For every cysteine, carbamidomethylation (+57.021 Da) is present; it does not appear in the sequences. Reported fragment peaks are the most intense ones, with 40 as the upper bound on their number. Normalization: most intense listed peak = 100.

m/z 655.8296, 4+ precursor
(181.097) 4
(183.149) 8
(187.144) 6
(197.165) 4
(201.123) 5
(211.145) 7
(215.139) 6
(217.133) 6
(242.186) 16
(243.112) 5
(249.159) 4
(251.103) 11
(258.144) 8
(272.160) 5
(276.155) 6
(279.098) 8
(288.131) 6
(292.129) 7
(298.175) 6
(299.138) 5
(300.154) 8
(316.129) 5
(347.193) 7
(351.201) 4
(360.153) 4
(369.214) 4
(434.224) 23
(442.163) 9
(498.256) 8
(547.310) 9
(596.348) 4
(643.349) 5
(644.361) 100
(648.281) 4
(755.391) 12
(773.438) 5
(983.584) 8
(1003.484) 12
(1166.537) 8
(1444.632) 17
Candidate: LKPFDCKELLYYDYQPLSAEK
Probability correct: 90%
Modified residues: only the fixed ones
Error: -1.4 ppm
Intensity explained: 69%
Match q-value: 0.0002
Observed mass: 2619.289 Da
Order taken from the database: L1-K2, P3-Q15, E20-K21
Peak labels:
276.155,y2 +EK
347.193,y3 +A
434.224,y4 +S
547.310,y5 +L
644.361,y6 +P
242.186,b2 +LK
258.144,y2-H2O
755.391,y7-NH3
183.149,internal PL-CO
201.123,internal LS
211.145,internal PL
251.103,internal YD-CO
272.160,internal LSA
279.098,internal YD
292.129,internal YQ
298.175,internal PLS
360.153,internal PFD
369.214,internal PLSA
442.163,internal YYD
498.256,internal PLSAE
648.281,internal PFDCK

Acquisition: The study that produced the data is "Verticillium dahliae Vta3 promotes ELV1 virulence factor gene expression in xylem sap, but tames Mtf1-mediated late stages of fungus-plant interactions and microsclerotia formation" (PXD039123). This sample is of Verticillium dahliae JR2 origin. Experimental condition: strain: JR2; material: mycelium; medium: potato dextrose medium; time: 5 days growth; extract: GFP-Trap pull-down eluate. The peptides come from proteins digested with trypsin. MS/MS acquired on Q Exactive HF. Fragments with a clear isotope pattern were recalculated as singly charged ions.